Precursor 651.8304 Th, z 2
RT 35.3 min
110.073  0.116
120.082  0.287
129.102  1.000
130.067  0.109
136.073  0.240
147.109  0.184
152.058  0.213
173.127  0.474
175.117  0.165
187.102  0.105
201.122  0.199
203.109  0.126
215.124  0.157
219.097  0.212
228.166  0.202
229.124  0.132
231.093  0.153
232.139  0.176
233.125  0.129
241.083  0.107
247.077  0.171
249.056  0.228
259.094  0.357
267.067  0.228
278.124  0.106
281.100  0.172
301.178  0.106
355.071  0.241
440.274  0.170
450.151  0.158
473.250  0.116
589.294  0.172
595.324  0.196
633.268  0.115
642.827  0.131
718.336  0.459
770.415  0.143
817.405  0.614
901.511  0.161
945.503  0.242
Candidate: EEVKVEVEEGR [very high]
Formula: C54H91N15O22
Calculated monoisotopic mass: 1301.6463 Da
Explained intensity: 31%
Bond coverage: 7 of 10
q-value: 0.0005
Observed mass: 1301.646 Da
Fragment assignments: y1 175.12; a2 231.09; y2 232.14; b2-H2O 241.08; b2 259.09; y8^2+ 473.25; y5 589.29; prec-H2O^2+ 642.83; y6 718.34; y7 817.41; y8 945.50

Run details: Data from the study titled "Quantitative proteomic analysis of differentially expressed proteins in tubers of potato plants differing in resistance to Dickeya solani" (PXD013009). The specimen is from Solanum tuberosum. Experimental condition: material: tuber tissue. The digest was prepared with trypsin. Spectra were acquired on Q Exactive.